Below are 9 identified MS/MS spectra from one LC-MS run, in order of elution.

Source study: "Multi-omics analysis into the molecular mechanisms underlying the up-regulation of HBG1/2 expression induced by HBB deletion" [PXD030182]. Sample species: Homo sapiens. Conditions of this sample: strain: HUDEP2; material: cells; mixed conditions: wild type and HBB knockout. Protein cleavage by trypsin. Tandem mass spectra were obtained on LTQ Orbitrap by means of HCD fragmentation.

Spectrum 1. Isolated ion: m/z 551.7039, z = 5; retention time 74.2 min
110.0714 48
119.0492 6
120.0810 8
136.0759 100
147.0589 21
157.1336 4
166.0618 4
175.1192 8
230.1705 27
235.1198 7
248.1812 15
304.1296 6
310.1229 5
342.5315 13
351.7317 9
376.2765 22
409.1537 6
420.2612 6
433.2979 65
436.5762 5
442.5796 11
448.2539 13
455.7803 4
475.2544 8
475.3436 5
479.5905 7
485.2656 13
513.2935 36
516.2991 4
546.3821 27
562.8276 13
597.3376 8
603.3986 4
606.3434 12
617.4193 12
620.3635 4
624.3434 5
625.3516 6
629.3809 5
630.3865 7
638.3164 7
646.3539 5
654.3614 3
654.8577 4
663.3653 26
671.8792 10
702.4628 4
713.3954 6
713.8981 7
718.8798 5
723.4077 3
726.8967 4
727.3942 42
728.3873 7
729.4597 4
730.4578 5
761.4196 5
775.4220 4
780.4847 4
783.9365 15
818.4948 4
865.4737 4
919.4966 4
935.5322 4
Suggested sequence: [+229.1629]-K[+229.1629]DHADVSNQLYAC[+71.0371]YAIGK[+229.1629]
Assignment confidence: 90%
Neutral mass: 2753.483 Da
Fragment annotation: 110.07 H immonium; 136.08 Y immonium; 230.17 tag ion; 342.53 b5(3+); 351.73 b2(2+); 376.28 y1; 409.15 int YAC[+71.0371]; 420.26 b3(2+); 433.30 y2; 442.58 b8(3+); 455.78 b4(2+); 485.27 b9(3+); 513.29 b5(2+); 546.38 y3; 562.83 b6(2+); 597.34 b7-H2O(2+); 606.34 b7(2+); 617.42 y4; 654.36 b8-H2O(2+); 654.86 b8-NH3(2+); 663.37 b8(2+); 702.46 b2; 718.88 b9-NH3(2+); 727.39 b9(2+); 775.42 b10-NH3(2+); 780.48 y5; 783.94 b10(2+); 865.47 b11(2+)

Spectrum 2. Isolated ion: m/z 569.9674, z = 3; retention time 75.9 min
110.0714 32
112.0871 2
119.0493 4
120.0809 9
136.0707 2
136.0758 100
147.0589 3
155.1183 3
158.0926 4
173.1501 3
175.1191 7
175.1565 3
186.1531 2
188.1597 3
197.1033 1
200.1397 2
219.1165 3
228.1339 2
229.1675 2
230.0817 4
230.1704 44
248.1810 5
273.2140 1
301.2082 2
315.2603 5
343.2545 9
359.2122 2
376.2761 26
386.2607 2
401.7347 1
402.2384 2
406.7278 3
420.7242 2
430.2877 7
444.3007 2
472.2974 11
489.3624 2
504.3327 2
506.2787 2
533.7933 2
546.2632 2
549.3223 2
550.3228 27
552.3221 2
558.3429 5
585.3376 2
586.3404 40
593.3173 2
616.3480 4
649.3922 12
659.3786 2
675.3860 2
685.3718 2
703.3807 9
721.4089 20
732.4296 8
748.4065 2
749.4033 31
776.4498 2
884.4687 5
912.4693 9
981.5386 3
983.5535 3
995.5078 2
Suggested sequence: [+229.1629]-LENYYM[+15.9949]VC[+71.0371]K[+229.1629]
Assignment confidence: 90%
Neutral mass: 1706.880 Da
Fragment annotation: 136.08 Y immonium; 230.17 tag ion; 315.26 a1; 343.25 b1; 376.28 y1; 444.30 a2; 472.30 b2; 550.32 y2; 558.34 a3; 586.34 b3; 649.39 y3; 721.41 a4; 732.43 y4-CH4SO; 749.40 b4; 884.47 a5; 912.47 b5; 995.51 b6-CH4SO

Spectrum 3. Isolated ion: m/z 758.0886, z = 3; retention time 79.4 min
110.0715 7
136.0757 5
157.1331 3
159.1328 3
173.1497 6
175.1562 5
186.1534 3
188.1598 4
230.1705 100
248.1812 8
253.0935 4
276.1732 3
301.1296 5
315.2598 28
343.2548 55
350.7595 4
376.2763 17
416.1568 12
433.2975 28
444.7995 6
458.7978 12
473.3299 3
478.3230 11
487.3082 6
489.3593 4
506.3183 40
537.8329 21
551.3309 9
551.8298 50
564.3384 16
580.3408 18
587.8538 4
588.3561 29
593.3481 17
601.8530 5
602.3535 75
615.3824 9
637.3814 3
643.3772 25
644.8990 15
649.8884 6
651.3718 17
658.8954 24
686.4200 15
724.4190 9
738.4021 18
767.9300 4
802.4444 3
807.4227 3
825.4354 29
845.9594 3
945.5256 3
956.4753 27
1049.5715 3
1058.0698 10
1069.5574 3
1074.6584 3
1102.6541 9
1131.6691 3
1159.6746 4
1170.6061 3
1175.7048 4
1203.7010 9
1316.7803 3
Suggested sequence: (+229.16)-LK(+229.16)SEGETIMSSSMGK(+229.16)
Assignment confidence: 99%
Mods: a TMT 6/10/11-plex tag on the N-terminus, a TMT 6/10/11-plex tag on K2 and a TMT 6/10/11-plex tag on K15 | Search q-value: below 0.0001 | Neutral mass: 2271.244 Da
Fragment annotation: 230.17 tag ion; 315.26 a1; 343.25 b1; 350.76 b2(2+); 376.28 y1; 433.30 y2; 458.80 b4(2+); 487.31 b5(2+); 551.83 b6(2+); 564.34 y3; 593.35 b7-H2O(2+); 602.35 b7(2+); 649.89 b8-H2O(2+); 651.37 y4; 658.90 b8(2+); 724.42 b9(2+); 738.40 y5; 767.93 b10(2+); 802.44 b11-H2O(2+); 807.42 y6-H2O; 825.44 y6; 845.96 b12-H2O(2+); 956.48 y7; 1069.56 y8; 1074.66 a6; 1102.65 b6; 1170.61 y9; 1175.70 a7; 1203.70 b7; 1316.78 b8

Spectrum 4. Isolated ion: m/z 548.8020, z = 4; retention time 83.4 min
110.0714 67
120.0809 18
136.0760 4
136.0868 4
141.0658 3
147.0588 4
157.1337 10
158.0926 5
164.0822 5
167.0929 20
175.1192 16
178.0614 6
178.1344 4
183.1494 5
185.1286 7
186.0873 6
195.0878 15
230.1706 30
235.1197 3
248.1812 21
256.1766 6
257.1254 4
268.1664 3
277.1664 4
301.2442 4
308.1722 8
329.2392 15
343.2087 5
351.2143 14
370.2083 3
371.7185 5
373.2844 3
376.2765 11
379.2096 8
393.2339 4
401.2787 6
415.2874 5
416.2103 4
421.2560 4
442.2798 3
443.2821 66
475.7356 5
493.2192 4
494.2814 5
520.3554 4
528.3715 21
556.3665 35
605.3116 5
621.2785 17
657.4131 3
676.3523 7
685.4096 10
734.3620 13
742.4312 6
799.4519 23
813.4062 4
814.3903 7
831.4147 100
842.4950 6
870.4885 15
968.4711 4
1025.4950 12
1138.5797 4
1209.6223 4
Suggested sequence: [+229.1629]-VNIEGGAIALGHPLGASGC[+71.0371]R
Assignment confidence: 90%
Neutral mass: 2191.179 Da
Fragment annotation: 110.07 H immonium; 157.13 int AI-CO; 158.09 y1-NH3; 167.09 int GH-CO; 175.12 y1; 185.13 int AI; 186.09 int GGA; 195.09 int GH; 230.17 tag ion; 235.12 int HP; 268.17 int PLG; 301.24 a1; 308.17 int LGH; 329.24 b1; 379.21 int ALGH; 415.29 a2; 416.21 y8(2+); 443.28 b2; 475.74 y9-H2O(2+); 493.22 y4; 528.37 a3; 556.37 b3; 605.31 y12(2+); 621.28 y6; 657.41 a4; 685.41 b4; 734.36 y7; 742.43 b5; 799.45 b6; 813.41 y8-H2O; 814.39 y8-NH3; 831.41 y8; 842.50 a7; 870.49 b7; 968.47 y9; 1025.50 y10; 1138.58 y11; 1209.62 y12

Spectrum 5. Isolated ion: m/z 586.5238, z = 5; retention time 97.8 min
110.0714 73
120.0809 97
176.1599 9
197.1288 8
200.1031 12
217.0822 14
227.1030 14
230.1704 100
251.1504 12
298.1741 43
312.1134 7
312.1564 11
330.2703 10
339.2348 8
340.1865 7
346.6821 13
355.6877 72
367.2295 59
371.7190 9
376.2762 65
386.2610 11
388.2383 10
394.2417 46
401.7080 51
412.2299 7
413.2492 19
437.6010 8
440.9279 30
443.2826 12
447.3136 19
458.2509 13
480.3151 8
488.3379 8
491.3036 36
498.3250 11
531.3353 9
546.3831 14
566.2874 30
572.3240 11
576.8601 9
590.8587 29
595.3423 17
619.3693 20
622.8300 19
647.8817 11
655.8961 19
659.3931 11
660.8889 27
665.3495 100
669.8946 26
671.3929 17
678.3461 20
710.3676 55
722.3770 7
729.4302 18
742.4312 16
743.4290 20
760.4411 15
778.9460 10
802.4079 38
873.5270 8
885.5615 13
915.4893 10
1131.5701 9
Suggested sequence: [+229.1629]-HLDDLK[+229.1629]GTFAQLSELHC[+71.0371]DK[+229.1629]
Assignment confidence: 90%
Neutral mass: 2927.583 Da
Fragment annotation: 110.07 H immonium; 120.08 F immonium; 200.10 int AQ; 217.08 int SE; 230.17 tag ion; 251.15 int LH; 298.17 b3(2+); 312.11 int HC[+71.0371]; 339.23 a1; 346.68 b4-H2O(2+); 355.69 b4(2+); 367.23 b1; 376.28 y1; 394.24 b6(3+); 401.71 y4(2+); 412.23 b5(2+); 413.25 b7(3+); 458.25 y5(2+); 480.32 b2; 491.30 y2; 566.29 y7(2+); 590.86 b6(2+); 595.34 b3; 619.37 b7(2+); 622.83 y8(2+); 660.89 b8-H2O(2+); 665.35 y3; 669.89 b8(2+); 678.35 y9-NH3(2+); 710.37 b4; 722.38 y10(2+); 743.43 b9(2+); 778.95 b10(2+); 802.41 y4; 915.49 y5; 1131.57 y7
Further peaks fit a co-eluting peptide: (+229.16)-STLQTLPEIVAK(+229.16) [z=3] - 447.31 y2; 531.34 b3; 546.38 y3; 659.39 b4; 760.44 b5; 873.53 b6; 885.56 y6

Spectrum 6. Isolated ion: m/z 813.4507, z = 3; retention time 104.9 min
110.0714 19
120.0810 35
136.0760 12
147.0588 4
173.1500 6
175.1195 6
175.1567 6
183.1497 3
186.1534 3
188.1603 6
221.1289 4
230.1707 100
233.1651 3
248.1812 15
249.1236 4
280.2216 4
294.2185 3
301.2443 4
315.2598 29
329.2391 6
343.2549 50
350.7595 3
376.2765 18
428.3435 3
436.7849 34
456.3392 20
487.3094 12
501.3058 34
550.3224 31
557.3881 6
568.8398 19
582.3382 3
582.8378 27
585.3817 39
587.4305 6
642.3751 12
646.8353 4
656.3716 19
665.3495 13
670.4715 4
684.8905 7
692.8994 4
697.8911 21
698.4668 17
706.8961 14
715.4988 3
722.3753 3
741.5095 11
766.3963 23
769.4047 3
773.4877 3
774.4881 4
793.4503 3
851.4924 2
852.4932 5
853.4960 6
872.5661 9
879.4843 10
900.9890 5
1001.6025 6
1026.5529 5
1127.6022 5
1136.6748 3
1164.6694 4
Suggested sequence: [+229.1629]-K[+229.1629]IGDEYFTFITDC[+71.0371]K[+229.1629]
Assignment confidence: 90%
Neutral mass: 2437.330 Da
Fragment annotation: 120.08 F immonium; 136.08 Y immonium; 221.13 int FT-CO; 230.17 tag ion; 249.12 int FT; 294.22 b1(2+); 350.76 b2(2+); 376.28 y1; 436.78 b4(2+); 501.31 b5(2+); 550.32 y2; 582.84 b6(2+); 587.43 b1; 656.37 b7(2+); 665.35 y3; 697.89 b8-H2O(2+); 706.90 b8(2+); 766.40 y4; 872.57 b4; 879.48 y5; 1001.60 b5; 1026.55 y6; 1127.60 y7; 1136.67 a6; 1164.67 b6

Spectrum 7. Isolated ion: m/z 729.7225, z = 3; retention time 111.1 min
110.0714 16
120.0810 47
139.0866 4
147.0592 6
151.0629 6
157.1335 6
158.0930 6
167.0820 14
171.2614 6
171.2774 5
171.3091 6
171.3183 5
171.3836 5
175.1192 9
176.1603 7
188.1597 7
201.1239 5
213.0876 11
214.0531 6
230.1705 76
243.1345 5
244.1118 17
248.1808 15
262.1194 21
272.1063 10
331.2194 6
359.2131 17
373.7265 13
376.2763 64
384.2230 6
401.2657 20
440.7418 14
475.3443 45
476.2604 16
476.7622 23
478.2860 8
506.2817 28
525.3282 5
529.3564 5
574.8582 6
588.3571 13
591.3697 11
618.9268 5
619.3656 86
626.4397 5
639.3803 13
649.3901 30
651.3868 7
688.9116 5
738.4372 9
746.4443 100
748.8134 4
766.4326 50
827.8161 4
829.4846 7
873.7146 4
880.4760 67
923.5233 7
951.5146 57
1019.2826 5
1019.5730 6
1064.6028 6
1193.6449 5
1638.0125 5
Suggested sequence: [+229.1629]-EFLFNAIETM[+15.9949]PC[+71.0371]VK[+229.1629]
Assignment confidence: 90%
Neutral mass: 2186.146 Da
Fragment annotation: 120.08 F immonium; 230.17 tag ion; 243.13 int IE; 244.11 int PC[+71.0371]-CO; 262.12 int FN; 272.11 int PC[+71.0371]; 331.22 a1; 359.21 b1; 373.73 y4(2+); 376.28 y1; 475.34 y2; 478.29 a2; 506.28 b2; 591.37 a3; 619.37 b3; 649.39 y3; 738.44 a4; 746.44 y4; 766.43 b4; 829.48 y5-CH4SO; 880.48 b5; 923.52 a6; 951.51 b6; 1064.60 b7; 1193.64 b8

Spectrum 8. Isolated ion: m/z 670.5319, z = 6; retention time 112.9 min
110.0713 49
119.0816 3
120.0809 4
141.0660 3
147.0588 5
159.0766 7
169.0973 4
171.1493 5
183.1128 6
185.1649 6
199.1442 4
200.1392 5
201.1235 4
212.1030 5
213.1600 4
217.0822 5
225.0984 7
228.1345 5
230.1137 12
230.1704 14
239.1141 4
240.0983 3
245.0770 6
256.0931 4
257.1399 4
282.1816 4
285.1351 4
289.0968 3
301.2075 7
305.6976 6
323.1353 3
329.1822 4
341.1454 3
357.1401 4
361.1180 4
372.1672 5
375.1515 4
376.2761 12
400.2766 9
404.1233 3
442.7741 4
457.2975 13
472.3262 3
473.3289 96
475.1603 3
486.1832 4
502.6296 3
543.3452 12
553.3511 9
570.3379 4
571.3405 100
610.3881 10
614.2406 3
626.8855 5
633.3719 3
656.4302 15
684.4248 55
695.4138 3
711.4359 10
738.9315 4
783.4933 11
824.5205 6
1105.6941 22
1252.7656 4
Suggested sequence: [+229.1629]-AVGNIVTGTDEQTQVVLNC[+71.0371]DALSHFPALLTHPK[+229.1629]
Assignment confidence: 90%
Neutral mass: 4017.148 Da
Fragment annotation: 110.07 H immonium; 120.08 F immonium; 141.07 int TG-H2O; 159.08 int TG; 169.10 int PA; 171.15 int VV-CO; 183.11 int VT-H2O; 185.16 int IV-CO; 199.14 int VV; 200.14 int NI-CO; 201.12 int VT; 212.10 int QT-H2O; 213.16 int IV; 217.08 int TD; 225.10 int SH; 228.13 int NI; 230.11 int QT; 230.17 tag ion; 239.11 int TH; 245.08 int DE; 257.14 int HF-CO; 282.18 int PAL; 285.14 int HF; 289.10 int NC[+71.0371]; 301.21 b1; 305.70 y3(2+); 329.18 int TQV; 361.12 int C[+71.0371]DA; 372.17 int SHF; 375.15 int TGTD; 376.28 y1; 400.28 b2; 404.12 int NC[+71.0371]D; 457.30 b3; 473.33 y2; 475.16 int NC[+71.0371]DA; 543.35 a4; 553.35 y8(2+); 571.34 b4; 610.39 y3; 626.89 y9(2+); 633.37 int PALLTH; 656.43 a5; 684.42 b5; 695.41 y10(2+); 711.44 y4; 738.93 y11(2+); 783.49 b6; 824.52 y5; 1105.69 y8; 1252.77 y9

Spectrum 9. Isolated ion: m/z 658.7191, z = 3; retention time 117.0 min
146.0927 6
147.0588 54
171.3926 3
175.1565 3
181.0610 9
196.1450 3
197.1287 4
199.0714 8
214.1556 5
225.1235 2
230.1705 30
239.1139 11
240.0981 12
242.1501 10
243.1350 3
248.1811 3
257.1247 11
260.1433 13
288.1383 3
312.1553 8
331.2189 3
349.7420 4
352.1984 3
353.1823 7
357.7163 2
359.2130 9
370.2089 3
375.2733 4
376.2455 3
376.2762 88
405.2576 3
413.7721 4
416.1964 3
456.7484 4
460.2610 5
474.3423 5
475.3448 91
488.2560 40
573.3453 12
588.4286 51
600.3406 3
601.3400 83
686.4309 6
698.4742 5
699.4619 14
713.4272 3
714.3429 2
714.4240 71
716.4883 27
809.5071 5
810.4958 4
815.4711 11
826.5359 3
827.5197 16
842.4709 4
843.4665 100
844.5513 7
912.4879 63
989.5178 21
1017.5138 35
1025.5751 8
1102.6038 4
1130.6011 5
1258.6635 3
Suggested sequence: [+229.1629]-EELLEC[+71.0371]IQQLVK[+229.1629]
Assignment confidence: 90%
Neutral mass: 1973.135 Da
Fragment annotation: 214.16 int IQ-CO; 225.12 int EL-H2O; 230.17 tag ion; 242.15 int IQ; 243.14 int EL; 257.12 int QQ; 260.14 int C[+71.0371]I-CO; 288.14 int C[+71.0371]I; 331.22 a1; 359.21 b1; 370.21 int IQQ; 376.28 y1; 416.20 int C[+71.0371]IQ; 460.26 a2; 475.34 y2; 488.26 b2; 573.35 a3; 588.43 y3; 601.34 b3; 686.43 a4; 698.47 y4-H2O; 699.46 y4-NH3; 714.42 b4; 716.49 y4; 815.47 a5; 827.52 y5-NH3; 843.47 b5; 844.55 y5; 989.52 a6; 1017.51 b6; 1102.60 a7; 1130.60 b7; 1258.66 b8